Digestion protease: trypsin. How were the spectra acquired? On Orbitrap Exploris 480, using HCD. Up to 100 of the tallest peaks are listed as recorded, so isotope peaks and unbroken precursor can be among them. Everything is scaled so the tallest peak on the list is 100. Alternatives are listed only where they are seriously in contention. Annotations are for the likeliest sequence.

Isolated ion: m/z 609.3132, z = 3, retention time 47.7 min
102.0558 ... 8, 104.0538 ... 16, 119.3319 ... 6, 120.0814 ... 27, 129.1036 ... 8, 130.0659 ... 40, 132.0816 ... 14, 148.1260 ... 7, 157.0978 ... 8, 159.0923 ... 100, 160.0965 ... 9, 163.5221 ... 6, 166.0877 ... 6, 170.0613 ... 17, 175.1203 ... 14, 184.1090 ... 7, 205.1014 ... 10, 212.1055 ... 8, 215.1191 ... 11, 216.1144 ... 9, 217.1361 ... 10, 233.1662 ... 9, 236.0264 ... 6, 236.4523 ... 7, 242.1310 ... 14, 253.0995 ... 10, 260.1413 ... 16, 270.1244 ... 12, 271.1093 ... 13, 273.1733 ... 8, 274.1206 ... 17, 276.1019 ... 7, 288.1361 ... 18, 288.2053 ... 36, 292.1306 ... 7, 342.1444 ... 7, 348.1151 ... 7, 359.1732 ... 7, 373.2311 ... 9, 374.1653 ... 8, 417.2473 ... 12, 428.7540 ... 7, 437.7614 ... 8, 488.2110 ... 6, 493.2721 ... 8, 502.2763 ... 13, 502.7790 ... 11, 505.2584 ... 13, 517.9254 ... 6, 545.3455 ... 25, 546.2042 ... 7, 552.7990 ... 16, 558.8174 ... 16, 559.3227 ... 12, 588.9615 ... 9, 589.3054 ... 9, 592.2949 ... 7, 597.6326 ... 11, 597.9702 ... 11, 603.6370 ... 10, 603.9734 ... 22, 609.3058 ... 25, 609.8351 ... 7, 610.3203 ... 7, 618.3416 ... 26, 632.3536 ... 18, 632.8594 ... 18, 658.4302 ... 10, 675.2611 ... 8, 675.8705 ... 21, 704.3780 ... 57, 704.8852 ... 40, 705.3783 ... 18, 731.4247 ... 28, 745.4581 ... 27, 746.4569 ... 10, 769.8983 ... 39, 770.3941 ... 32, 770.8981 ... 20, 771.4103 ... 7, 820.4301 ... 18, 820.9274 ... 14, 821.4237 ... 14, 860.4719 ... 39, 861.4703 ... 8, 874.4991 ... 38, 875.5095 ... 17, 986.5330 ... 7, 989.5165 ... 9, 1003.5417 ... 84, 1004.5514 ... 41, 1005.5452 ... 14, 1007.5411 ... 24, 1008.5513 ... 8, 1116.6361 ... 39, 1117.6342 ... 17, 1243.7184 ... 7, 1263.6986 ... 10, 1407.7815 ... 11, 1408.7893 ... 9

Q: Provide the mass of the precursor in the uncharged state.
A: Subtract 1.00728 from the m/z and multiply the result by 3: 1824.918 Da.

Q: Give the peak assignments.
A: 102.0558 imm E, 104.0538 imm M, 120.0814 imm F, 159.0923 imm W, 160.0965 imm W 13C, 175.1203 y1, 260.1413 a2, 270.1244 b2-H2O, 273.1733 y4²⁺, 274.1206 internal GSF-H2O, 276.1019 internal MGS, 288.1361 b2, 288.2053 y2, 292.1306 internal GSF, 373.2311 y6²⁺, 417.2473 y3, 428.7540 y7-H2O²⁺, 437.7614 y7²⁺, 493.2721 y8-H2O²⁺, 502.2763 y8²⁺, 502.7790 y8²⁺ 13C, 545.3455 y4, 558.8174 y9²⁺, 559.3227 y9²⁺ 13C, 603.6370 precursor-NH3³⁺, 632.3536 y10²⁺, 632.8594 y10²⁺ 13C, 658.4302 y5, 675.8705 y11²⁺, 704.3780 y12²⁺, 704.8852 y12²⁺ 13C, 745.4581 y6, 746.4569 y6 13C, 769.8983 y13²⁺, 770.3941 y13²⁺ 13C, 770.8981 y13²⁺ 13C2, 820.4301 y14²⁺, 820.9274 y14²⁺ 13C, 821.4237 y14²⁺ 13C2, 874.4991 y7, 875.5095 y7 13C, 986.5330 y8-NH3, 1003.5417 y8, 1004.5514 y8 13C, 1116.6361 y9, 1117.6342 y9 13C, 1263.6986 y10, 1407.7815 y12, 1408.7893 y12 13C

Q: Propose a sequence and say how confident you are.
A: WTMGSFIEESIKEIR
Est. probability: 0.99
Other possibilities: none found

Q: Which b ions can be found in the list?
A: b2.

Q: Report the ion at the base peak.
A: m/z 159.0923 = imm W; the immonium ion of tryptophan.

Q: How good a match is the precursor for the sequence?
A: Theoretical m/z = 609.3100, thus error = +5.3 ppm.

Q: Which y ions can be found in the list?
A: y1, y2, y3, y4, y5, y6, y7, y8, y9, y10, y11, y12, y13 and y14.